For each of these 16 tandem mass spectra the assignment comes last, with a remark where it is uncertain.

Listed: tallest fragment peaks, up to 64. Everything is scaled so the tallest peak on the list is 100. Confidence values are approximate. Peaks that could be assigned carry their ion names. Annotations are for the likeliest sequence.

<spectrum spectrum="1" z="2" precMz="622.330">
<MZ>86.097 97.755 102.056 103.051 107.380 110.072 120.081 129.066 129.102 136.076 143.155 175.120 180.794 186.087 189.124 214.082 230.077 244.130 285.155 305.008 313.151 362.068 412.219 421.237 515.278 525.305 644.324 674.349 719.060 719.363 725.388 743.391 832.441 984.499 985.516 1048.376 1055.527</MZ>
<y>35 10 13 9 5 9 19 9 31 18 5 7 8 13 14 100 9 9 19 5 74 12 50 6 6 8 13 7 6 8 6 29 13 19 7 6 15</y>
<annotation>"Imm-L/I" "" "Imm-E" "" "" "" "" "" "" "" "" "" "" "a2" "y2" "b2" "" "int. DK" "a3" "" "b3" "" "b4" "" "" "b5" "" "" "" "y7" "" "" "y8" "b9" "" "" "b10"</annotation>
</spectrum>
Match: (+27.99)-GQVVIDKSEAVA
ID confidence: 90%
Molecular formula: C53H90N14O20 | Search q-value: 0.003 | Protein: Large ribosomal subunit protein bL32 (rpmF, A5FM90) | Protein's organism: Flavobacterium johnsoniae

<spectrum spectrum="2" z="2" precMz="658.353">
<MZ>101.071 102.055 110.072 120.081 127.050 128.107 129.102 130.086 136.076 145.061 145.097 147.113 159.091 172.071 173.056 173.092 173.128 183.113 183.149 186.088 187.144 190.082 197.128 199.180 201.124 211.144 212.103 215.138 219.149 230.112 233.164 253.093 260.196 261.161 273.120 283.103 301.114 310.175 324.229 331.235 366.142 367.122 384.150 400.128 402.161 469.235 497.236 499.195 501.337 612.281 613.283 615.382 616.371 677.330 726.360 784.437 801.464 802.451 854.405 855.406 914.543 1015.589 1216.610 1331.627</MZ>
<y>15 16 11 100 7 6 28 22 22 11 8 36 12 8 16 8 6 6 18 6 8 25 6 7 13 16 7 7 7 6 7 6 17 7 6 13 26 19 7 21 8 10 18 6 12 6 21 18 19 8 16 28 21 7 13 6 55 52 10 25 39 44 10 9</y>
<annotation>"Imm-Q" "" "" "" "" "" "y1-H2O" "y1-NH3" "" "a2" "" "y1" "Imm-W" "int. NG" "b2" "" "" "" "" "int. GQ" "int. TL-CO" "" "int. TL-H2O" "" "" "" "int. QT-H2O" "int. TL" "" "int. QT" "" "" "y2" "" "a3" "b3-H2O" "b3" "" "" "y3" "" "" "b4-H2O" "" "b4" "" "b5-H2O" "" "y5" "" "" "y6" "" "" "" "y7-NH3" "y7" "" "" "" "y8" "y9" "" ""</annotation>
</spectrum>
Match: N(+0.98)GQTLWNGLALK
ID confidence: 99%
Molecular formula: C59H94N16O18 | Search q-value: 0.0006 | Protein: Xylan alpha-1,2-glucuronidase (SAMN05444388_12217, A0A1M5W2L5) | Protein's organism: Flavobacterium johnsoniae

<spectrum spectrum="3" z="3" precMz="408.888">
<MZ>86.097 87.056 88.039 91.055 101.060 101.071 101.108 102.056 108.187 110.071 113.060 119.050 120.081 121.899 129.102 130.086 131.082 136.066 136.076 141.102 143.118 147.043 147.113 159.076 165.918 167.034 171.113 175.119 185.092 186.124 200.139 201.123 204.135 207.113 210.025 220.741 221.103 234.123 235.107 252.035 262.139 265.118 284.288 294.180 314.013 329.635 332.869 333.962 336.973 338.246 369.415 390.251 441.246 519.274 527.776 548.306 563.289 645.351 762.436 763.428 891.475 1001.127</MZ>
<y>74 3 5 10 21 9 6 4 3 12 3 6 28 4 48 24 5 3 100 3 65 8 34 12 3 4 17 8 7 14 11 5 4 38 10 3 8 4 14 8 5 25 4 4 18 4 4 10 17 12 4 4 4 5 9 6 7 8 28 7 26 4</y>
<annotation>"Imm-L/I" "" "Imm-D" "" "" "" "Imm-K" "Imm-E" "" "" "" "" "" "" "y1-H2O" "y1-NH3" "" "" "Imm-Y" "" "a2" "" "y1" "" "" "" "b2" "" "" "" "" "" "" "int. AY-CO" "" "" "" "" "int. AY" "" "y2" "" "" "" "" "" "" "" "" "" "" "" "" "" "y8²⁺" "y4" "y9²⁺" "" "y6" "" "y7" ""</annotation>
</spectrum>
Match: VAYETLK(+57.02)TDK
ID confidence: 65%
Runners-up: VAYETLKTD(+57.02)K 10%
The site of the modification is ambiguous.

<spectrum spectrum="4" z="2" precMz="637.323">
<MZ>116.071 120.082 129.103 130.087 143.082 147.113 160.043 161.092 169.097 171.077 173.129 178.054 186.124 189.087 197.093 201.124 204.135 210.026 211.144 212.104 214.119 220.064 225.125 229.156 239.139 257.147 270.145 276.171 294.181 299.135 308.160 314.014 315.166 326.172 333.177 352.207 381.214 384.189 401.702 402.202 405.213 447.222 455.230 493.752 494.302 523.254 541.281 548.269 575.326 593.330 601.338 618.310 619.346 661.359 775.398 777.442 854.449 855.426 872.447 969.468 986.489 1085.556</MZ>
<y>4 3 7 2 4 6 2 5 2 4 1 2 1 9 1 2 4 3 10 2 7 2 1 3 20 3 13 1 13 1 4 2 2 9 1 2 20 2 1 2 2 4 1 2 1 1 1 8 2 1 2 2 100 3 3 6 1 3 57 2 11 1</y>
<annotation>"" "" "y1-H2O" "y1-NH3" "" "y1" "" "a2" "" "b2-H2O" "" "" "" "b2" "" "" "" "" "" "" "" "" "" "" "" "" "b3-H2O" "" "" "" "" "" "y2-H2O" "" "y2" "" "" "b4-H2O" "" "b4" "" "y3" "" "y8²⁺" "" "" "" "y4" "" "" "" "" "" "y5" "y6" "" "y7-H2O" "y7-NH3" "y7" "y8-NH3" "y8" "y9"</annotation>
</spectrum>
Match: STVNPNLTNE(+57.02)K
ID confidence: 75%

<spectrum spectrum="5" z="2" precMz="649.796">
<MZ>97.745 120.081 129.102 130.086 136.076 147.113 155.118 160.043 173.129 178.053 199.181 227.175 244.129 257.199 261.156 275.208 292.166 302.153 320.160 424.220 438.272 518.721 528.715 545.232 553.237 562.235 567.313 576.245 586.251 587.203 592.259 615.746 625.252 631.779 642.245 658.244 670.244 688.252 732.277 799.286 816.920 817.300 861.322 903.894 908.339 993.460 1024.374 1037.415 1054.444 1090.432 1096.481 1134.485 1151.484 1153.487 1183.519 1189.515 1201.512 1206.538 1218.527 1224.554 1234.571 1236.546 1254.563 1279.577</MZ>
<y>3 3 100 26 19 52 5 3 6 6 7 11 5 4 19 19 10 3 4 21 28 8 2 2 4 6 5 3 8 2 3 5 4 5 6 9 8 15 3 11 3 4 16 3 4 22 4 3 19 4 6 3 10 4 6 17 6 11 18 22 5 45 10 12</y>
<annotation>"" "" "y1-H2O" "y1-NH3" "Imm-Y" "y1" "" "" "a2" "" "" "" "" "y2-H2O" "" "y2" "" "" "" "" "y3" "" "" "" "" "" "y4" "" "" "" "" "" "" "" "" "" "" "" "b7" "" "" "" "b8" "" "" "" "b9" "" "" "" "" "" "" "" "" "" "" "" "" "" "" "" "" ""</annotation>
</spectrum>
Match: LSGTYDAEYKK, carrying an aluminium ion in place of three protons (+23.958 Da) at an undetermined site
ID confidence: 40%

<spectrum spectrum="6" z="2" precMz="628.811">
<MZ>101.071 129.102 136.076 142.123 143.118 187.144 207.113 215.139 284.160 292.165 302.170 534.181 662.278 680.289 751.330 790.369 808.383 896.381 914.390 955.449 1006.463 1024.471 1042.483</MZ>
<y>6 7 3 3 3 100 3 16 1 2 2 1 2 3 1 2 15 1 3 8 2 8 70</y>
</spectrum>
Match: no peptide assigned

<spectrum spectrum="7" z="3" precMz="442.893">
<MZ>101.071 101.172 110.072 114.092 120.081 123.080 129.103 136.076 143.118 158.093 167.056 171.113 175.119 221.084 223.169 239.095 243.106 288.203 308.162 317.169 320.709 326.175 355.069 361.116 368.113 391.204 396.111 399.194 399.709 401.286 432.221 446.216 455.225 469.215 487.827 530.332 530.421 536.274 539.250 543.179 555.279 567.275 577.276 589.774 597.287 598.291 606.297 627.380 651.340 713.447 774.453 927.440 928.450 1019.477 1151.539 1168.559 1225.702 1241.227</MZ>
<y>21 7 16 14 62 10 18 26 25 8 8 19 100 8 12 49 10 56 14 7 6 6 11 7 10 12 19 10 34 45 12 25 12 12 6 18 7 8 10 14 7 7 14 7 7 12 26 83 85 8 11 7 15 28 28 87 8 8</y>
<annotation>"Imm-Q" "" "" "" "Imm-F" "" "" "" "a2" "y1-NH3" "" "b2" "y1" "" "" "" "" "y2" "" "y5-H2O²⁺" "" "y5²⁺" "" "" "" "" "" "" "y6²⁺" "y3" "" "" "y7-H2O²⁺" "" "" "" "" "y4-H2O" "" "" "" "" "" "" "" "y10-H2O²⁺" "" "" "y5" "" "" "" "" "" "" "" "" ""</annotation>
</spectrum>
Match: LGTQEFPEILR with an aluminium ion in place of three protons (+23.958 Da) (unlocalised)
ID confidence: 90%

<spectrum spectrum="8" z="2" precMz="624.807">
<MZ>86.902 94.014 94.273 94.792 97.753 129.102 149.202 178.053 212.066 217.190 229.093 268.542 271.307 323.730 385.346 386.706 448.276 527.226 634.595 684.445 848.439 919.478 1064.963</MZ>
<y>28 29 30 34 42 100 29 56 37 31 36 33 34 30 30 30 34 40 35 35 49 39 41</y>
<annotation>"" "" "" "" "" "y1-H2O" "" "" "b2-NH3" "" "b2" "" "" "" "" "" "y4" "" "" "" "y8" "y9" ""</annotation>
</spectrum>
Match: NNTADDAVTTVK
ID confidence: 90%
Molecular formula: C50H85N15O22 | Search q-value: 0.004

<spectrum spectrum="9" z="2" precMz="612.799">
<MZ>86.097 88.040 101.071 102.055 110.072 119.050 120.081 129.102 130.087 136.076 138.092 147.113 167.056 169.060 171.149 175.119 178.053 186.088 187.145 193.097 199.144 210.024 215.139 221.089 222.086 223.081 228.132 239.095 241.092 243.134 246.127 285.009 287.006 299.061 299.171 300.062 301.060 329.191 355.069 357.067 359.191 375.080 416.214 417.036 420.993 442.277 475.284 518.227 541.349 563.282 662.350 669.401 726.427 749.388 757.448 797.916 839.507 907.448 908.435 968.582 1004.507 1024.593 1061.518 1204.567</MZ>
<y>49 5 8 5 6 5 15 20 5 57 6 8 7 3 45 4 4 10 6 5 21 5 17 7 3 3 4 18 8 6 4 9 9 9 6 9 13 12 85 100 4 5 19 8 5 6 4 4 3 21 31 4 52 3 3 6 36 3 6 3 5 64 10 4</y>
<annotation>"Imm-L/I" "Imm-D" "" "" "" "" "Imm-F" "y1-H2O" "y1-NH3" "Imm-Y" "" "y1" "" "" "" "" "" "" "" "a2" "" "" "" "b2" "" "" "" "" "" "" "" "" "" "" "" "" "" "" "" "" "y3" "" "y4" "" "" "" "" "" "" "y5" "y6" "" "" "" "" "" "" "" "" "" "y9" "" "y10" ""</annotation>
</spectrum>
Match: YGN(+0.98)NIVFGPDK
ID confidence: 50%
Runners-up: YGNN(+0.98)IVFGPDK 40%
The site of the modification is ambiguous.
Protein: Subtilase family protein (SAMN05444388_101751, A0A1M5H8U8) | Protein's organism: Flavobacterium johnsoniae

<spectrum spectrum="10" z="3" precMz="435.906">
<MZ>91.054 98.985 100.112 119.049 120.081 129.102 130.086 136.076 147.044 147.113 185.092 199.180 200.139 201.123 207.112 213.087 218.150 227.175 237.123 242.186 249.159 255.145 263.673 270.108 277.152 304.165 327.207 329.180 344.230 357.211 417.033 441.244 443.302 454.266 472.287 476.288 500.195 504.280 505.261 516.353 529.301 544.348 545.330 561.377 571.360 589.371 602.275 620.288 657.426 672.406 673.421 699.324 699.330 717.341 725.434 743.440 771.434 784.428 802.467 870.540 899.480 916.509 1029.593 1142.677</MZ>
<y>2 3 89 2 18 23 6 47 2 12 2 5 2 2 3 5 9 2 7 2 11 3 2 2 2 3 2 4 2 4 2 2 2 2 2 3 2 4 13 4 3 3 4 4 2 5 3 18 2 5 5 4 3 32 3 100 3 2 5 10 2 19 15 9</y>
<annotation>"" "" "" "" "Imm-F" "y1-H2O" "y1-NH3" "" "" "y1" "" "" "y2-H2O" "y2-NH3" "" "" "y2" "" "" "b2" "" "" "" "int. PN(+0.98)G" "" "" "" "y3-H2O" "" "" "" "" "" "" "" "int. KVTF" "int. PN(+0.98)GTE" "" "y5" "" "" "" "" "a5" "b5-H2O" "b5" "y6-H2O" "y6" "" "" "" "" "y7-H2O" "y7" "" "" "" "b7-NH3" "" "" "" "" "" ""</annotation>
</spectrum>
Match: IKVTFPN(+0.98)GTEAK
ID confidence: 99%
Molecular formula: C59H96N14O19 | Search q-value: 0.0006

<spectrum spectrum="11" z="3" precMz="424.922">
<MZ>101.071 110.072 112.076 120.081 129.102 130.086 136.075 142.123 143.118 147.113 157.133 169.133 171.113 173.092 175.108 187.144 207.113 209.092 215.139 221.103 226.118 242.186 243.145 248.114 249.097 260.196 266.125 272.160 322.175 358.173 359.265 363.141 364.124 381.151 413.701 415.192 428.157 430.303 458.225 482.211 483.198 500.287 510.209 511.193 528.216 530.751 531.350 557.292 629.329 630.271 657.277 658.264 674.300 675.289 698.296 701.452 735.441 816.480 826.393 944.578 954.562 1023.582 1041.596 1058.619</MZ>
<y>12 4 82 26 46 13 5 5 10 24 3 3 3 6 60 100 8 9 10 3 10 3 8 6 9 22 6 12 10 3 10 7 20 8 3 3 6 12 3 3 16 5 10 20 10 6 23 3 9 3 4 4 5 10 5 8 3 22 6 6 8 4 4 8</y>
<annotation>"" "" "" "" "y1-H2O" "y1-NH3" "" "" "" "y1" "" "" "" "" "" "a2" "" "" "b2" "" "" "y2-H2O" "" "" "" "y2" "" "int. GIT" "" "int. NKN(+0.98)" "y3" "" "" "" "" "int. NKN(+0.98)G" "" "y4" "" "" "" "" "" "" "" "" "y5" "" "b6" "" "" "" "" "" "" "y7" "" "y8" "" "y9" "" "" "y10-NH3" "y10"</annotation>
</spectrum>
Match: TINKN(+0.98)GITAVLK
ID confidence: 99%
Molecular formula: C56H101N15O18 | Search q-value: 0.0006 | Protein: Large ribosomal subunit protein bL28 (rpmB, A5F9Z1) | Protein's organism: Flavobacterium johnsoniae

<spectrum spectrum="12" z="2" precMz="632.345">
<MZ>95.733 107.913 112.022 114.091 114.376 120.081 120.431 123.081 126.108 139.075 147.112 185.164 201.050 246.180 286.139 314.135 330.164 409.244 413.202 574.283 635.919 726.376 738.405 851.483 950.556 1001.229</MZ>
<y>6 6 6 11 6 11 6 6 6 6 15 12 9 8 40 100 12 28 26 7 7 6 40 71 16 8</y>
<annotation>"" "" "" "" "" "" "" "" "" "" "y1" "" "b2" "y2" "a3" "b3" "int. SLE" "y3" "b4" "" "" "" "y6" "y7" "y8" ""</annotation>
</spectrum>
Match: (+27.99)-GDIVLSLEYVK
ID confidence: 85%
Molecular formula: C58H94N12O19 | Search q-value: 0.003

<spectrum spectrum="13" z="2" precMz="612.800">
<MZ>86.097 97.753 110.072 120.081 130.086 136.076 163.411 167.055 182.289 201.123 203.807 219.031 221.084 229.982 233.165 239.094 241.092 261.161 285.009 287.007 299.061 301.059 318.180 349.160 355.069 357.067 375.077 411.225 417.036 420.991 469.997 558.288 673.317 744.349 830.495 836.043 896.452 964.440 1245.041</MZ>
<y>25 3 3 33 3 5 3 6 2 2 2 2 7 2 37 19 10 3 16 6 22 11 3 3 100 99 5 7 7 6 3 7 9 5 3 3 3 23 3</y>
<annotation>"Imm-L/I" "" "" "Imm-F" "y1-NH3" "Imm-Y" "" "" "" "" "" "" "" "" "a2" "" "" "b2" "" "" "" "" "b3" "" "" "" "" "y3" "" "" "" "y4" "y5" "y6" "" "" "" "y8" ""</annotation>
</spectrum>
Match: FIGYAN(+0.98)FTYK
ID confidence: 95%
Molecular formula: C61H81N11O16 | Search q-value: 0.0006 | Protein: SusC-like TonB-dependent receptor (Fjoh_0403, A5FMY7) | Protein's organism: Flavobacterium johnsoniae

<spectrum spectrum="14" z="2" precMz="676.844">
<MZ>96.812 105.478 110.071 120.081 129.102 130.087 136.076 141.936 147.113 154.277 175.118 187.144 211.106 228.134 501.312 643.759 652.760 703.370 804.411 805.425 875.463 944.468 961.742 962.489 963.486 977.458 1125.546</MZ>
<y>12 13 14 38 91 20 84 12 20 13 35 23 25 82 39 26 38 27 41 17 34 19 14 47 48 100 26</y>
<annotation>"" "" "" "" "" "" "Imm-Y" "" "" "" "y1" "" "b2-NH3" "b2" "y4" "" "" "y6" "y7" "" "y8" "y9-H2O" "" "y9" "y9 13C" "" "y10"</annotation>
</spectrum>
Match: LNYSATSN(+0.98)NIVR
ID confidence: 95%
Molecular formula: C57H93N17O21 | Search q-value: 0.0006

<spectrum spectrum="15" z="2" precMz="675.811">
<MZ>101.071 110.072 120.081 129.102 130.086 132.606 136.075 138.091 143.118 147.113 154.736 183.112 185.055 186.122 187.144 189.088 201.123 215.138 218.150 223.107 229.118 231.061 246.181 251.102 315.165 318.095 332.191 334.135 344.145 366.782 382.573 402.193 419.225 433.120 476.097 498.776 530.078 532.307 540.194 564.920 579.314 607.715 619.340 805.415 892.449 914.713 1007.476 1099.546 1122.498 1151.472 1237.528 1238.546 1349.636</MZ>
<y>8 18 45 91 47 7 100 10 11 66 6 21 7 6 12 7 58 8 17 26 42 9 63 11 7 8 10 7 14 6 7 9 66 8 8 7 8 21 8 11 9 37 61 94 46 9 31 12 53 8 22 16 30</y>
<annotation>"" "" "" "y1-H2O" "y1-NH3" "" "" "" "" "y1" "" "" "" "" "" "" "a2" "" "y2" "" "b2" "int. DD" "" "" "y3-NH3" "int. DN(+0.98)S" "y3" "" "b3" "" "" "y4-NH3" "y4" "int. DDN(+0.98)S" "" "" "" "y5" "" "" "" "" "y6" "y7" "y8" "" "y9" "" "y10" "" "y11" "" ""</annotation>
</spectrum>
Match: LDDN(+0.98)SWSISNAK
ID confidence: 70%
Runners-up: IDDN(+0.98)SWSISNAK 30%
Mass alone cannot separate the I and L versions.

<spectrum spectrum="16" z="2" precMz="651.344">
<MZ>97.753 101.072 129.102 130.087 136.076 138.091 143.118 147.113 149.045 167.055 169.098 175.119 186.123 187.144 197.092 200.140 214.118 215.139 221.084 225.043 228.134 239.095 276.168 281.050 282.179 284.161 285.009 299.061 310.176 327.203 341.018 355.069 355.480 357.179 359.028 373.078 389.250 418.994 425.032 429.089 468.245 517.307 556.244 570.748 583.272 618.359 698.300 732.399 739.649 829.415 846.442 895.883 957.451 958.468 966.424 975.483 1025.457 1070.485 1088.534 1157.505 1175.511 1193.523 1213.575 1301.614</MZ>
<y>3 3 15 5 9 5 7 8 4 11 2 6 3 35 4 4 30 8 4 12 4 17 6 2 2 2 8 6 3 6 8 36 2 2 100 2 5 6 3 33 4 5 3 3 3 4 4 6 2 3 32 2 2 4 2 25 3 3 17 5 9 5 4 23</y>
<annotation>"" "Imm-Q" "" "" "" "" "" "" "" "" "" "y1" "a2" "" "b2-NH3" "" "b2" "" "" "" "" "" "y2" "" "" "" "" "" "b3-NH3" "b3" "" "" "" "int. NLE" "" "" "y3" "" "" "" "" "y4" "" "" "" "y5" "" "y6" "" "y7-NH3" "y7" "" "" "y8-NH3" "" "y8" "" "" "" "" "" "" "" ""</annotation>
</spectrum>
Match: VNLENNTQITR
ID confidence: 75%

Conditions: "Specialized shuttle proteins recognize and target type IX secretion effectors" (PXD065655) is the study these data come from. The biological material was derived from Flavobacterium johnsoniae. Proteins were cut into peptides with trypsin. The mass spectrometer was Q Exactive Plus. Multiply charged fragments may be listed at their singly charged m/z, since the data were charge-deconvoluted.